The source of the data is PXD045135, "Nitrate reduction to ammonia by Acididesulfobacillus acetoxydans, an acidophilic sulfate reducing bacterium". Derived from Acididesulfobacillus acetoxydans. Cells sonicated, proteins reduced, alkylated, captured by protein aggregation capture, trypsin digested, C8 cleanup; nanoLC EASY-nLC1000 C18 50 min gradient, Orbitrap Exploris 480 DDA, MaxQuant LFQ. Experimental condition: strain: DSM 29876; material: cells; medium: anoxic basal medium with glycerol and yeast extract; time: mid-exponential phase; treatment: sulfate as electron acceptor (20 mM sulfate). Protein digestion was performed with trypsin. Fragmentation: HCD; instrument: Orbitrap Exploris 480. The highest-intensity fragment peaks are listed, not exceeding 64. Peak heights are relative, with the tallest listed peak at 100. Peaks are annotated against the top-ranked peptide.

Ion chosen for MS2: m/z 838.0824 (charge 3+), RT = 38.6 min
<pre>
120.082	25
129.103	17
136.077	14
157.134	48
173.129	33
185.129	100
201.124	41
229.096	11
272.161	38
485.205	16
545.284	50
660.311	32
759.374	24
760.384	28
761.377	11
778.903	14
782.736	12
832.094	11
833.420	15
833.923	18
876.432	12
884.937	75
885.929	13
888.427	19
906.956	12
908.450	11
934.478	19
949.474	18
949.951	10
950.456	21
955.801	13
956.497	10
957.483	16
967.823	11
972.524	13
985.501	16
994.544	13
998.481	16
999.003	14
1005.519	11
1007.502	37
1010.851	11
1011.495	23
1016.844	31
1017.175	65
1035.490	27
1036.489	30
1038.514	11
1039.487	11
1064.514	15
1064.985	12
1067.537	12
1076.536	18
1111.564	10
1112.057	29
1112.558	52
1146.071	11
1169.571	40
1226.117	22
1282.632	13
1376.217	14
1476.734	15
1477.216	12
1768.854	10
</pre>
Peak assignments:
y(7) 994.544
y(12) 2+ 778.903
y(14) 1768.854
y(14) 2+ 884.937
y(15) 2+ 950.456
y(17) 2+ 1064.514
b(2) 201.124
b(3) 272.161
y(1)-H2O 129.103
y(14)-NH3 2+ 876.432
y(16)-H2O 2+ 998.481
y(18)-H2O 2+ 1112.057
a(2) 173.129
parent-H2O 3+ 832.094
Imm-F 120.082
Imm-Y 136.077
y(18)-H2O 2+ isotope 1112.558
Proposed sequence: SLALNNMPDFNDSVWEKLYQK
Certainty: 90%
Lower-ranked matches: none found
Mods: none; Theoretical neutral mass: 2511.2104 Da; Precursor error: +6.0 ppm; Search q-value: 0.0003; Protein: 4Fe-4S ferredoxin-type, iron-sulphur binding domain protein (DEACI_4124, A0A8S0X1U4); Order not fixed by the main ion series: S1-L2, P8-D9, F10-V14, W15-K21
Likely co-fragmented peptide: IAIPSNGELLDAHFGRAQAFTVFEVDGNQAR (4+, m/z 836.68): b(2) 185.129, y(5) 545.284, y(6) 660.311, y(8) 888.427, y(9) 1035.490